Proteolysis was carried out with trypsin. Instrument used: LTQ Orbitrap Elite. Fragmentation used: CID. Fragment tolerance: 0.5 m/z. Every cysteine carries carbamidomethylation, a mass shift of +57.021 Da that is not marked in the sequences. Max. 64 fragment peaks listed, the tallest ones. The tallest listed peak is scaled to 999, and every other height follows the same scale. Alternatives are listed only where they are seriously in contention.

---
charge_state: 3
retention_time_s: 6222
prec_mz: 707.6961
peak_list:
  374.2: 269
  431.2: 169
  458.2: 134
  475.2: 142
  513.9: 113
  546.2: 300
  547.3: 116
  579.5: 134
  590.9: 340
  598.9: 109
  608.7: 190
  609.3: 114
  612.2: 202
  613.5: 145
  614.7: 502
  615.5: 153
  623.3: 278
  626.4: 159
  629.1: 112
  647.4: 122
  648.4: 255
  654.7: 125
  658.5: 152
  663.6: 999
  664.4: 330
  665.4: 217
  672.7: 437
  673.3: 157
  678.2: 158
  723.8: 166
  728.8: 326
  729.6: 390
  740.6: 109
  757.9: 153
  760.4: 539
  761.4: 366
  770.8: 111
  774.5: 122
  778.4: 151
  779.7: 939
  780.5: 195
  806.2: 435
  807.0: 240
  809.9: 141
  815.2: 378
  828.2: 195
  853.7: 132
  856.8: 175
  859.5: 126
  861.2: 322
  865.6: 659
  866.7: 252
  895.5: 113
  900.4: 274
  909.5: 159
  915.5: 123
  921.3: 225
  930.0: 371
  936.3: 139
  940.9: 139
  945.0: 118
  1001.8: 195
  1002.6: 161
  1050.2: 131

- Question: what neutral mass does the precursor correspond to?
  It is 2120.066 Da, since (m/z − 1.00728) × 3 gives that value.

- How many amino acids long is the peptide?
  20 amino acid residues.

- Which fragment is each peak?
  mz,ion
778.4,y(8)
930.0,y(18)^2
431.2,b(4)
915.5,b(8)
458.2,b(8)^2
579.5,b(10)^2
672.7,b(12)^2
728.8,b(13)^2
779.7,b(14)^2
815.2,b(15)^2
865.6,b(16)^2
1001.8,b(19)^2
374.2,y(4)-18
475.2,y(5)-18

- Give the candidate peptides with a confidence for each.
  FDPAKLDQIESVITATSANT
Probability correct: 99%
Also possible: -

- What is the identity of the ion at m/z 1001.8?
  m/z 1001.8 is due to b(19)^2, that is, the first 19 residues (FDPAKLDQIESVITATSAN), charge 2+.